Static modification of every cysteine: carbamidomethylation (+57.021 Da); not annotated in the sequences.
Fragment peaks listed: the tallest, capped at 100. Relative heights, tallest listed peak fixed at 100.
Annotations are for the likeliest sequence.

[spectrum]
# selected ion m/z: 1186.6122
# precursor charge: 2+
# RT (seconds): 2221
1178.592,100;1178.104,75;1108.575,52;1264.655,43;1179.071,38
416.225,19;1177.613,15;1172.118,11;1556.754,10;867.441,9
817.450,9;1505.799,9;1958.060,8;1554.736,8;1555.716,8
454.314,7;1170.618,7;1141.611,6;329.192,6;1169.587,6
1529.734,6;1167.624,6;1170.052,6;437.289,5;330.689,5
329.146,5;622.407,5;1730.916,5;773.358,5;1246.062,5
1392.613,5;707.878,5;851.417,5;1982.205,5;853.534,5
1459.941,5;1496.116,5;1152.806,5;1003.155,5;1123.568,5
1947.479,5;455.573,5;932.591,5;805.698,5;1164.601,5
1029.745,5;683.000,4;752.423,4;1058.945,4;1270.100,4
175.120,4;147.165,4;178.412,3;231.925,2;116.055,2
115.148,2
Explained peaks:
y1: 175.120
y3: 329.192
y4: 416.225
b4-NH3: 437.289
b4: 454.314
b6: 622.407
y9: 867.441
b9: 932.591
y11: 1108.575
precursor-H2O^2: 1177.613
precursor-NH3^2: 1178.104
b12: 1264.655
b14: 1505.799
y15: 1554.736
b17: 1730.916
Suggested sequence: RALLPAPVNCGDLQPAGPESPGR - highly likely
Modifications: only the fixed ones
Calculated mass: 2371.2067 Da
Precursor mass error: +1.3 ppm
Bonds covered: 10 of 22
Measured neutral mass: 2371.210 Da
Order taken from the database: R1-L4, P5-A6, P7-V8, C10-D12, L13-Q14, P15-G17, P18-E19, P21-G22

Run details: Conditions of this sample: run type: standard. Fragmentation was done with HCD. Source: synthetic peptides.